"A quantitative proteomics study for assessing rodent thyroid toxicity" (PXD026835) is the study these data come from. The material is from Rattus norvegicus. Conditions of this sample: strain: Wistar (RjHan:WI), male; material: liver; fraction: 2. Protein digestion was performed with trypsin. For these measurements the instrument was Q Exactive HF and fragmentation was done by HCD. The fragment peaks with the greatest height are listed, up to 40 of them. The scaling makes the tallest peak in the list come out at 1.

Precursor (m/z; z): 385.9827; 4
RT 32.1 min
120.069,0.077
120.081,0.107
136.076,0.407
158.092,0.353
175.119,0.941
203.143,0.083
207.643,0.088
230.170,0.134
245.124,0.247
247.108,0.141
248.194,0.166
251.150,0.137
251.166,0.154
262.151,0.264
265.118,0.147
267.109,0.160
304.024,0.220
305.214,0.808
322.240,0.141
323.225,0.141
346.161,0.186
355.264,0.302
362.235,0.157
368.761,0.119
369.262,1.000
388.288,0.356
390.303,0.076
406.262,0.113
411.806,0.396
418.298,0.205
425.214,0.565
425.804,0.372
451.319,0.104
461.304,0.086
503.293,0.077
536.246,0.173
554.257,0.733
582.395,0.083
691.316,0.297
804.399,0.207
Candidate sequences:
1. (+304.21)-K(+304.21)LHEYSR - confident
Molecular formula: C57[13C]14H115N15[15N]4O18 | Calculated monoisotopic mass: 1539.9019 Da | Bond coverage: 6 of 6 | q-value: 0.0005 | Observed mass: 1539.902 Da | Order not fixed by the main ion series: none
Labelled peaks:
  369.262 b1²⁺
  175.119 y1
  305.214 intact tag
  554.257 y4
  425.214 y3
  136.076 immonium Y
  425.804 b2²⁺
  158.092 y1-NH3
  691.316 y5
  262.151 y2
  245.124 y2-NH3
  804.399 y6
  346.161 y5²⁺
  536.246 y4-H2O
  267.109 internal HE
  251.150 internal LH